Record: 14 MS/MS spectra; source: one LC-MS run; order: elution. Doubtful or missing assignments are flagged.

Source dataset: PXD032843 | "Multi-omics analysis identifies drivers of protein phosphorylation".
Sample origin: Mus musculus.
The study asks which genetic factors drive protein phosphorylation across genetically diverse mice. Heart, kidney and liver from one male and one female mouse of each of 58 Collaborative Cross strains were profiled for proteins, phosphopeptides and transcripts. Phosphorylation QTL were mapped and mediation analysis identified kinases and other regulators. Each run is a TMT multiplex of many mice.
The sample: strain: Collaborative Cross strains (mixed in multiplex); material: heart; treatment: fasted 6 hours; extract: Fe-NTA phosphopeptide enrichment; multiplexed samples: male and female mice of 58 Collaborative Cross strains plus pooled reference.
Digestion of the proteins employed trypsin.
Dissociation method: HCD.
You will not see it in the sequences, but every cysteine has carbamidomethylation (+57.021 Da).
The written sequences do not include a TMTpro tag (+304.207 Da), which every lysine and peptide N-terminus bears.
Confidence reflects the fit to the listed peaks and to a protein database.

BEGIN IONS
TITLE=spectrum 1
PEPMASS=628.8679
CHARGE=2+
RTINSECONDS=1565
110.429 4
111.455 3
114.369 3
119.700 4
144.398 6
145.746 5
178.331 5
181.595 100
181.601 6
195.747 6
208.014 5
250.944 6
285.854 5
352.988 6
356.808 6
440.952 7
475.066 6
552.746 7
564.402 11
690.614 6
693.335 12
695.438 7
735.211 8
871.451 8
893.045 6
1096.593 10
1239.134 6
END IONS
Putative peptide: no peptide assigned

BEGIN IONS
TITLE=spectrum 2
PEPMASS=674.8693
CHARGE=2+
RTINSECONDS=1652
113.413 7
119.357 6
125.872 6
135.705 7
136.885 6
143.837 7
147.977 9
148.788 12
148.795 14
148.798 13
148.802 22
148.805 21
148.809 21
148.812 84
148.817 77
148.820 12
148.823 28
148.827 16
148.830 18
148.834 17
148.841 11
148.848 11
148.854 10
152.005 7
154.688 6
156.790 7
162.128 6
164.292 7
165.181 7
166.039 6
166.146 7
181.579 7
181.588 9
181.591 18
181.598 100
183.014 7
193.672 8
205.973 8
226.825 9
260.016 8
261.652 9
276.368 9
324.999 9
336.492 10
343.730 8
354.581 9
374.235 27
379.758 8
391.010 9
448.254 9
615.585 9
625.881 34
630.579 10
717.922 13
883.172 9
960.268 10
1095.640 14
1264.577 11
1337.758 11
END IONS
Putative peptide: unknown

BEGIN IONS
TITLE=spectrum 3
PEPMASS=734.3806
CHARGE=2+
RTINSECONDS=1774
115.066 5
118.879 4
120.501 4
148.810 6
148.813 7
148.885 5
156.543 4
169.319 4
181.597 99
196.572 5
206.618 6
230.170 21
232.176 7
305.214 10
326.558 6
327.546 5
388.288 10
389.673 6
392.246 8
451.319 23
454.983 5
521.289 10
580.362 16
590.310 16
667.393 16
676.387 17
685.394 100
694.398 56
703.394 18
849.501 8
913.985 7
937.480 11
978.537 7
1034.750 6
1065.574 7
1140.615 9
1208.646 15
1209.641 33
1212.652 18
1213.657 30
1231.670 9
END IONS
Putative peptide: SES[+79.9663]LSEK [probable, 90%]
Matched peaks:
ion	m/z
intact tag	305.21
b1	392.25
y1	451.32
b2	521.29
y2	580.36
b3-H3PO4	590.31
y3	667.39
p-H3PO4^2	685.39
b4-H3PO4	703.39
y5-H3PO4	849.50
y6-H3PO4	978.54

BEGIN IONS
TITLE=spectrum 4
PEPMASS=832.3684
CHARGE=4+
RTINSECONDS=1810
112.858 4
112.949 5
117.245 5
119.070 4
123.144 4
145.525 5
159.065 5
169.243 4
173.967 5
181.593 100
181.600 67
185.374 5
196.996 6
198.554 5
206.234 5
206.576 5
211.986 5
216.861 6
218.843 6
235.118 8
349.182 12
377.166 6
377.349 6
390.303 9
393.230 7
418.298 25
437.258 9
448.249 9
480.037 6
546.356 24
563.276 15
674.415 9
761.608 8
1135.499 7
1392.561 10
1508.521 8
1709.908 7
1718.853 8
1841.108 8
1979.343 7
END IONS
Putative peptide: IQQQAGTVPHSQEEDS[+79.9663]QEEEEDVSSR [unlikely, 20%] / IQQQAGT[+79.9663]VPHSQEEDSQEEEEDVSSR [unlikely, 20%] / IQQQAGTVPHS[+79.9663]QEEDSQEEEEDVSSR [unlikely, 20%]
Too few site-determining ions to place the modification firmly.
Matched peaks, taking the likeliest candidate:
ion	m/z
y3	349.18
a1	390.30
b1	418.30
y4	448.25
b2	546.36
y5	563.28
b3	674.42

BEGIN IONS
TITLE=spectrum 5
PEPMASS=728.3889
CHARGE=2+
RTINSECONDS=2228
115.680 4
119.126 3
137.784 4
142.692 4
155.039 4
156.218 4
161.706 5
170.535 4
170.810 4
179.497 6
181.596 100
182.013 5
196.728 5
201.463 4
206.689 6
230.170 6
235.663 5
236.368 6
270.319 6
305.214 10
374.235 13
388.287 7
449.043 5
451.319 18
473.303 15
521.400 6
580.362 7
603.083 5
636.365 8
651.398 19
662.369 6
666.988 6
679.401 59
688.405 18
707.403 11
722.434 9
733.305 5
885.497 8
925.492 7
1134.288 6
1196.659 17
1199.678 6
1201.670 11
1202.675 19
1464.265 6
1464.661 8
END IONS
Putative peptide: S[+79.9663]VYAAEK [confident, 99%]
Matched peaks:
ion	m/z
intact tag	305.21
y1	451.32
b2-H3PO4	473.30
y2	580.36
b3-H3PO4	636.37
y3	651.40
p-H3PO4^2	679.40
b4-H3PO4	707.40
y4	722.43
y5	885.50

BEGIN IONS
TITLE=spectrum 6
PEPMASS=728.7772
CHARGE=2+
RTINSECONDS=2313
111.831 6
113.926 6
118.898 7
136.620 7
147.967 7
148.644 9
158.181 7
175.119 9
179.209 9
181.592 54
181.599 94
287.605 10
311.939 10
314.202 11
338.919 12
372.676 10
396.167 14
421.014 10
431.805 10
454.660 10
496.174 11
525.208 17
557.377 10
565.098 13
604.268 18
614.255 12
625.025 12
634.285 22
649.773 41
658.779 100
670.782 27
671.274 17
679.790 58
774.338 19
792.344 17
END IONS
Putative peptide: unidentified

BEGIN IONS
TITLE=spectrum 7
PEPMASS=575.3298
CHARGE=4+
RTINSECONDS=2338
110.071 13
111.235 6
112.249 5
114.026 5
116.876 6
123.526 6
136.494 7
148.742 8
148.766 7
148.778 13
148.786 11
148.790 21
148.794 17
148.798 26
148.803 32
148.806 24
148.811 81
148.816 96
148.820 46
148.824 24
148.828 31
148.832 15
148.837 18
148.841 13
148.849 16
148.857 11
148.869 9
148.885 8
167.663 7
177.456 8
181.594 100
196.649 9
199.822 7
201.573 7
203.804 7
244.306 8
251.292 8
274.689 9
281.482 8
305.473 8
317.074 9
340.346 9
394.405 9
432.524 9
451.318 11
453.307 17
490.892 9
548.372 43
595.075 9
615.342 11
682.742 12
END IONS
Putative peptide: VKS[+79.9663]PEPVTSHPK [possible, 40%]
Matched peaks:
ion	m/z
H immonium	110.07
y2^2	274.69
y1	451.32
b3-H3PO4^2	453.31
y2	548.37
b5^2	615.34

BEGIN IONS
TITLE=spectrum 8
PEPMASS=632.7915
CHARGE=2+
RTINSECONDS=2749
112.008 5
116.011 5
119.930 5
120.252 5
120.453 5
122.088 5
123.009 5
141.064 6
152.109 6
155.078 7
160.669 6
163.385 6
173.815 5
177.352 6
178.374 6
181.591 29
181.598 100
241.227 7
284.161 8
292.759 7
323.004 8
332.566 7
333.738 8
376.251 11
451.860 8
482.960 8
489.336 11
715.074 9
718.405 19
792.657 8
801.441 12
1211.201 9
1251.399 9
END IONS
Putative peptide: no reliable match

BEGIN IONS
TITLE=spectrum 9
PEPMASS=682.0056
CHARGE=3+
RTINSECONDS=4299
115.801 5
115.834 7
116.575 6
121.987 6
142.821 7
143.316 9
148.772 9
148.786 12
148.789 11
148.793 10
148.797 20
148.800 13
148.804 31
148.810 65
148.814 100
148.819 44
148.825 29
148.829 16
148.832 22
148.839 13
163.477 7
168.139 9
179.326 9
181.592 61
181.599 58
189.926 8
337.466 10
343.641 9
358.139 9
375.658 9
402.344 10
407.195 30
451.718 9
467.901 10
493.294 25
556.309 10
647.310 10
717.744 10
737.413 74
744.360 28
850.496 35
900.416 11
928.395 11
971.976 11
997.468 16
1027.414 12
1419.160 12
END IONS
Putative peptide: STPFIVPSS[+79.9663]PTEQGGR [probable, 95%]
Matched peaks:
ion	m/z
y2^2	116.58
y8-H3PO4^2	407.20
b2	493.29
y6	647.31
b4	737.41
y7	744.36
b5	850.50
y9-H3PO4	900.42
y10-H3PO4	997.47

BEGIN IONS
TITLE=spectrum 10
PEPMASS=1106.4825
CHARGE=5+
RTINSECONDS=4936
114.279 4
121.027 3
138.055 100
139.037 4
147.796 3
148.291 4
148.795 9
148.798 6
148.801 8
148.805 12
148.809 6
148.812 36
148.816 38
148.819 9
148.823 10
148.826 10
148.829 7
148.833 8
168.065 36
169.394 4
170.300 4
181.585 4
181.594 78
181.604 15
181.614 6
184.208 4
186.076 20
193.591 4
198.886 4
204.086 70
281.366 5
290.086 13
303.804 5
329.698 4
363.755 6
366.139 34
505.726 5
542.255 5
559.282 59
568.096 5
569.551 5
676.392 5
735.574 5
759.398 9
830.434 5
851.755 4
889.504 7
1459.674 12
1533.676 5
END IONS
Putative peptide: unidentified

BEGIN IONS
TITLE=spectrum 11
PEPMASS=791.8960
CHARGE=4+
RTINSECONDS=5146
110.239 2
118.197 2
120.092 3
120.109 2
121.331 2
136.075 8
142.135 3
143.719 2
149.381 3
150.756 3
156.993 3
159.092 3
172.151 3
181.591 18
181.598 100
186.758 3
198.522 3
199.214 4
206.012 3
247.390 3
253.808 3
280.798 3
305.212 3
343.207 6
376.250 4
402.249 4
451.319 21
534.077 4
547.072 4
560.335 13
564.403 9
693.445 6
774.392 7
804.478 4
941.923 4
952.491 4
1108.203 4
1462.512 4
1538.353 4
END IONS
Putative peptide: ATT[+79.9663]PPNQGRPDS[+79.9663]PVYANLQELK [likely, 70%] / AT[+79.9663]TPPNQGRPDS[+79.9663]PVYANLQELK [unlikely, 15%] / AT[+79.9663]T[+79.9663]PPNQGRPDSPVYANLQELK [unlikely, 5%]
Too few site-determining ions to place the modification firmly.
Matched peaks, taking the likeliest candidate:
ion	m/z
Y immonium	136.08
intact tag	305.21
b1	376.25
y4-H2O^2	402.25
y1	451.32
y7^2	560.34
y2	564.40
y3	693.45
y4-NH3	804.48
b14^2	941.92

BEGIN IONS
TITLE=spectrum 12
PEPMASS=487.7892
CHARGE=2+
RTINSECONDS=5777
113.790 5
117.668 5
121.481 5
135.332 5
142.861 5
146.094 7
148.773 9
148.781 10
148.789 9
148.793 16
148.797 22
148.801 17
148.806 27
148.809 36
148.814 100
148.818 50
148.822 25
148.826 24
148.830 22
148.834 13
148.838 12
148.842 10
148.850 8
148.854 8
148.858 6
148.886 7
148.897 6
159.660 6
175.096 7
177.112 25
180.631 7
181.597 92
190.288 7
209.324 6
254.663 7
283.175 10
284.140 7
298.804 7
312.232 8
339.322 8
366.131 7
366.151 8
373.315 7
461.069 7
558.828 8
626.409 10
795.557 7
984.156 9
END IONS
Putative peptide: unidentified

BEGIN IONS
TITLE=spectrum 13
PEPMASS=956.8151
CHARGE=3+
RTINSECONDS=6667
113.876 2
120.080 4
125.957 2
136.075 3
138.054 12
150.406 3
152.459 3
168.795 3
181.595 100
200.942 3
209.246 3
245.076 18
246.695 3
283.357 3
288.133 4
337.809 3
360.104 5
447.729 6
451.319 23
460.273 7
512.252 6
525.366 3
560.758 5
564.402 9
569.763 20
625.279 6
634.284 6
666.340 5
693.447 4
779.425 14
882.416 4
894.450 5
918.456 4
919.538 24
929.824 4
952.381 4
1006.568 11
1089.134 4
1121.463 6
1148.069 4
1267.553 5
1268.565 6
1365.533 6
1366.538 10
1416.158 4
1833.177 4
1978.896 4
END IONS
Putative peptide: YES[+79.9663]IDEDELLASLSPEELK [confident, 99%]
Matched peaks:
ion	m/z
Y immonium	136.08
internal-DED	360.10
y1	451.32
y5^2	460.27
y2	564.40
b3-H3PO4	666.34
y3	693.45
b4-H3PO4	779.43
b5-H3PO4	894.45
y5	919.54
y6	1006.57
b6	1121.46
b8-H3PO4	1267.55
b8-H3PO4 M+1	1268.57
b8	1365.53
b8 M+1	1366.54

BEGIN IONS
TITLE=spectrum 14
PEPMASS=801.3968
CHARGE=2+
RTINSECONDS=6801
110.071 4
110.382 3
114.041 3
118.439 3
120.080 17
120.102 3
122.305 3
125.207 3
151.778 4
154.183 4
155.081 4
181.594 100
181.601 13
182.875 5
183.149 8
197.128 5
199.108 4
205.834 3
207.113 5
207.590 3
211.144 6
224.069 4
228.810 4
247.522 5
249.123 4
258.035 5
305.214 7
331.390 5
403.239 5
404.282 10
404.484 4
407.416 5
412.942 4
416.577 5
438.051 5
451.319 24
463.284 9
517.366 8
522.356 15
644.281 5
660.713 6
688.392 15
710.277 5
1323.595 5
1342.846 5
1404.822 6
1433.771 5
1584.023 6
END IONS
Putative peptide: none found